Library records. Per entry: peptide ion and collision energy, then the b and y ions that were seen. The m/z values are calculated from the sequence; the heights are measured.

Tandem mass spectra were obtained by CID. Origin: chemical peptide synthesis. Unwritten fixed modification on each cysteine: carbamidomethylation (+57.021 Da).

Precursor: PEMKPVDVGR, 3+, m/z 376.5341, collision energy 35
175.119=51 <y1+>,227.103=390 <b2+>,232.140=203 <y2+>,273.156=17 <y5++>,292.149=186 <b5++>,
321.682=542 <y6++>,331.209=660 <y3+>,341.683=559 <b6++>,358.143=237 <b3+>,385.730=254 <y7++>,
399.197=356 <b7++>,446.236=982 <y4+>,448.731=135 <b8++>,451.250=847 <y8++>,477.242=17 <b9++>,
486.238=186 <b4+>,515.771=593 <y9++>,545.304=135 <y5+>,583.291=34 <b5+>,642.357=999 <y6+>,
682.359=85 <b6+>,770.452=17 <y7+>,797.386=34 <b7+>

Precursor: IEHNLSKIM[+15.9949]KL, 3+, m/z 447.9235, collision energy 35
243.134=100 <b2+>,260.197=20 <y2+>,380.193=20 <b3+>,407.232=20 <y3+>,411.727=20 <b7++>,
424.767=10 <y7++>,481.789=90 <y8++>,494.236=30 <b4+>,520.316=50 <y4+>,541.787=90 <b9++>,
550.318=999 <y9++>,605.834=160 <b10++>,614.840=490 <y10++>,648.411=20 <y5+>,694.352=20 <b6+>,
735.443=20 <y6+>,848.527=10 <y7+>,962.570=10 <y8+>

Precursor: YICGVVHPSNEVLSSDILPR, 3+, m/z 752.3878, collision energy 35
249.674=20 <y4++>,272.172=80 <y2+>,277.155=60 <b2+>,350.703=10 <y6++>,385.256=90 <y3+>,
437.185=70 <b3+>,494.207=10 <b4+>,498.340=120 <y4+>,500.295=20 <y9++>,507.247=10 <b9++>,
564.269=30 <b10++>,564.817=30 <y10++>,593.275=40 <b5+>,613.367=130 <y5+>,621.838=50 <y11++>,
628.790=150 <b11++>,665.354=40 <y12++>,678.324=380 <b12++>,692.344=60 <b6+>,700.399=190 <y6+>,
713.880=50 <y13++>,734.866=410 <b13++>,778.382=90 <b14++>,782.410=80 <y14++>,787.431=460 <y7+>,
821.898=40 <b15++>,829.403=40 <b7+>,831.944=100 <y15++>,879.412=230 <b16++>,881.478=40 <y16++>,
900.515=310 <y8+>,909.989=360 <y17++>,926.455=20 <b8+>,935.954=190 <b17++>,990.004=999 <y18++>,
992.496=350 <b18++>,999.583=60 <y9+>,1013.487=20 <b9+>,1041.022=20 <b19++>,1046.546=10 <y19++>,
1242.669=10 <y11+>,1256.573=30 <b11+>,1355.641=50 <b12+>,1426.754=10 <y13+>

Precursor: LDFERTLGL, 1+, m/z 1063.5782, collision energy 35
559.356=90 <y5+>,661.330=50 <b5+>,762.378=20 <b6+>,835.467=999 <y7+>,875.462=20 <b7+>,
932.484=50 <b8+>,950.494=160 <y8+>

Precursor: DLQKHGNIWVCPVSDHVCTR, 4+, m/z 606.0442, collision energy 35
175.119=32 <y1+>,224.780=32 <y5+++>,227.122=48 <b6+++>,229.118=97 <b2+>,243.140=97 <b4++>,
263.122=32 <y6+++>,265.137=16 <b7+++>,268.136=32 <y4++>,276.167=48 <y2+>,302.831=32 <b8+++>,
311.669=64 <b5++>,325.156=48 <y8+++>,336.666=177 <y5++>,340.180=81 <b6++>,357.177=97 <b3+>,
394.179=81 <y6++>,397.201=145 <b7++>,410.850=97 <y10+++>,436.197=306 <y3+>,437.695=193 <y7++>,
443.873=97 <y11+++>,451.224=64 <b11+++>,453.743=161 <b8++>,483.575=113 <b12+++>,485.272=145 <b4+>,
487.230=161 <y8++>,505.899=113 <y12+++>,516.598=113 <b13+++>,535.266=999 <y4+>,543.594=161 <y13+++>,
545.608=226 <b14+++>,546.783=435 <b9++>,581.608=226 <y14+++>,583.951=419 <b15+++>,596.317=596 <b10++>,
600.615=145 <y15+++>,615.771=660 <y10++>,622.331=64 <b5+>,629.637=81 <b16+++>,646.302=226 <y16+++>,
662.660=64 <b17+++>,665.306=870 <y11++>,672.325=210 <y5+>,676.332=274 <b11++>,679.352=113 <b6+>,
689.000=370 <y17+++>,716.003=81 <b18+++>,724.859=290 <b12++>,731.686=306 <y18+++>,749.686=113 <b19+++>,
758.345=725 <y12++>,769.381=113 <y19+++>,774.393=48 <b13++>,787.352=274 <y6+>,793.395=210 <b7+>,
814.887=129 <y13++>,817.909=145 <b14++>,871.909=81 <y14++>,874.384=258 <y7+>,875.422=145 <b15++>,
900.419=64 <y15++>,906.479=113 <b8+>,943.952=32 <b16++>,968.949=64 <y16++>,973.452=48 <y8+>,
1070.505=193 <y9+>,1073.501=16 <b18++>,1092.558=48 <b9+>,1191.627=16 <b10+>,1230.535=32 <y10+>

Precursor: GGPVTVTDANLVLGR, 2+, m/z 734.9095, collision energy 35
232.140=100 <y2+>,311.171=70 <b4+>,345.224=240 <y3+>,412.219=90 <b5+>,444.293=220 <y4+>,
511.287=150 <b6+>,557.377=80 <y5+>,579.828=10 <y11++>,612.335=230 <b7+>,629.362=20 <y12++>,
671.420=180 <y6+>,677.888=240 <y13++>,706.399=60 <y14++>,727.362=40 <b8+>,742.457=160 <y7+>,
798.399=70 <b9+>,857.484=330 <y8+>,912.442=70 <b10+>,958.532=999 <y9+>,1025.526=120 <b11+>,
1057.600=420 <y10+>,1124.595=180 <b12+>,1158.648=410 <y11+>,1237.679=240 <b13+>,1257.716=20 <y12+>,
1294.700=30 <b14+>

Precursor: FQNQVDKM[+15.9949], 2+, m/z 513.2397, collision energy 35
166.053=80 <y1+>,276.134=470 <b2+>,294.148=200 <y2+>,375.676=10 <y6++>,390.177=50 <b3+>,
409.175=290 <y3+>,430.717=20 <b7++>,439.705=110 <y7++>,508.244=50 <y4+>,518.236=10 <b4+>,
617.304=160 <b5+>,636.302=90 <y5+>,732.331=170 <b6+>,750.345=999 <y6+>,860.426=180 <b7+>,
878.404=20 <y7+>

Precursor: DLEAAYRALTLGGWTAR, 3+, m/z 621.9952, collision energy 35
229.118=50 <b2+>,246.156=70 <y2+>,347.204=100 <y3+>,358.161=60 <b3+>,380.709=110 <y7++>,
410.203=40 <b7++>,429.198=50 <b4+>,431.233=100 <y8++>,445.722=60 <b8++>,487.775=40 <y9++>,
500.235=70 <b5+>,502.264=230 <b9++>,523.293=20 <y10++>,533.283=200 <y4+>,552.788=220 <b10++>,
590.305=509 <y5+>,601.344=869 <y11++>,609.330=410 <b11++>,637.841=210 <b12++>,647.326=999 <y6+>,
663.298=30 <b6+>,666.351=220 <b13++>,682.875=150 <y12++>,718.394=130 <y13++>,753.912=120 <y14++>,
759.391=110 <b14++>,760.410=170 <y7+>,809.915=260 <b15++>,818.434=270 <y15++>,819.400=120 <b7+>,
845.433=50 <b16++>,861.458=210 <y8+>,890.437=90 <b8+>,1003.521=90 <b9+>,1045.579=10 <y10+>,
1104.568=80 <b10+>

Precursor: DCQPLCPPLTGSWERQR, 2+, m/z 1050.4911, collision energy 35
459.279=20 <y3+>,663.849=30 <y11++>,743.865=20 <y12++>,774.401=20 <y5+>,848.933=60 <y14++>,
861.433=10 <y6+>,912.962=20 <y15++>,918.454=20 <y7+>,963.435=10 <b16++>,968.396=10 <b8+>,
992.978=999 <y16++>,1019.502=90 <y8+>,1326.582=30 <b12+>,1925.863=20 <b16+>